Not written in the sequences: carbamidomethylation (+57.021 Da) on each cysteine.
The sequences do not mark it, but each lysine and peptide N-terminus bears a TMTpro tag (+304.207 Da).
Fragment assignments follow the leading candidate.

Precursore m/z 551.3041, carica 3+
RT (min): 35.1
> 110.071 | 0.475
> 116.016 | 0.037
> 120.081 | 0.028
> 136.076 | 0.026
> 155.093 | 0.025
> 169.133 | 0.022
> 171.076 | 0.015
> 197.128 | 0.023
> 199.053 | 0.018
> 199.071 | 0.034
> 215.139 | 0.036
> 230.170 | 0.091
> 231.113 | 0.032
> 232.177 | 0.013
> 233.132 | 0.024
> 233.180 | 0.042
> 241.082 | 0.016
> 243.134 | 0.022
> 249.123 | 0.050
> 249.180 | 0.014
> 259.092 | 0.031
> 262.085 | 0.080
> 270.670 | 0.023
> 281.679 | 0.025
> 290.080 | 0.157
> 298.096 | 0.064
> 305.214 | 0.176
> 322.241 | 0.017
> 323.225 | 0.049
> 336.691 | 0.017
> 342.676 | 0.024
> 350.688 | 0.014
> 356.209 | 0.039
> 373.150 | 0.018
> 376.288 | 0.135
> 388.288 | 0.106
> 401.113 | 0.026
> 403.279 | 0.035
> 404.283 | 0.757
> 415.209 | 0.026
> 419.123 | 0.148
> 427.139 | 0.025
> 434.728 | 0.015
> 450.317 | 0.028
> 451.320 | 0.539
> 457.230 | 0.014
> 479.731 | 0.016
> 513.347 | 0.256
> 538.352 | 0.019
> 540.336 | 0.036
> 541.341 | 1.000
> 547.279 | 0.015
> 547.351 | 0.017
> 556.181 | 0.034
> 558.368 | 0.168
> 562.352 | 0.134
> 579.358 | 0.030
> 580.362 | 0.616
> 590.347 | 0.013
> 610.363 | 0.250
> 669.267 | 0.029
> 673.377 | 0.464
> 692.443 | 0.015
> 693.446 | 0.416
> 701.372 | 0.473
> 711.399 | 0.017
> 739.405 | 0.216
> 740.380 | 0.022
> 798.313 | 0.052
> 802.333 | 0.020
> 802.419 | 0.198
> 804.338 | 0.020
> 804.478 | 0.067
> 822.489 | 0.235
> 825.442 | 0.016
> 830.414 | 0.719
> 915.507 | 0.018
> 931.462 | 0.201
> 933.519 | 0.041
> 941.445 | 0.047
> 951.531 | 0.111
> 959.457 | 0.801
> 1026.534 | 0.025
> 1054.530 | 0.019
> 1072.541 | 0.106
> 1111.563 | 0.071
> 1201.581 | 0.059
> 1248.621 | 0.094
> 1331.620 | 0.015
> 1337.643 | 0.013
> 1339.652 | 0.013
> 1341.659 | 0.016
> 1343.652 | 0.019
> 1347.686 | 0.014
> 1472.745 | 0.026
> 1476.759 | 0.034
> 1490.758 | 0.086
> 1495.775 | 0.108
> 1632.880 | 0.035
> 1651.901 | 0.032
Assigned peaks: b2 541.341, b5 959.457, b1 404.283, b4 830.414, y2 580.362, y1 451.320, imm(H) 110.071, b3 701.372, a3 673.377, y3 693.446, a2 513.347, y4 822.489, a5 931.462, a4 802.419, tag ion 305.214, CE internal 290.080, CEE internal 419.123, a1 376.288, y2-18 562.352, y5 951.531, b6 1072.541, y7 1248.621, CE-28 internal 262.085, y6 1111.563, y4-18 804.478, HC internal 298.096, b7 1201.581, b5-18 941.445, y5-18 933.519, EL-28 internal 215.139, HCEE internal 556.181, precursor 1651.901, EE internal 259.092, CEE-18 internal 401.113, HCE internal 427.139, y2-18(2+) 281.679, EL internal 243.134, b6-18 1054.530, EE-18 internal 241.082, y6-18(2+) 547.279
Matches:
1. VHCEELEK (prob. 99%)
PTMs: only the fixed ones
Molecular formula: C59[13C]14H120N14[15N]4O22S
Theoretical neutral mass: 1650.8896 Da
Mass error: +0.5 ppm
Observed mass: 1650.890 Da
Residues whose order the peaks leave open: none

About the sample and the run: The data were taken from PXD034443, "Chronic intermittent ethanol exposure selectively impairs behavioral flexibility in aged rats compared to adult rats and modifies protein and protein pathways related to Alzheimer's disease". Organism(s): Rattus norvegicus. Recorded for this sample: material: hippocampus; time: young adult (8 weeks old at start); tmt mix: ethanol gavage and water gavage rats; fraction: 18. Cleaved with trypsin. Spectra from Q Exactive HF.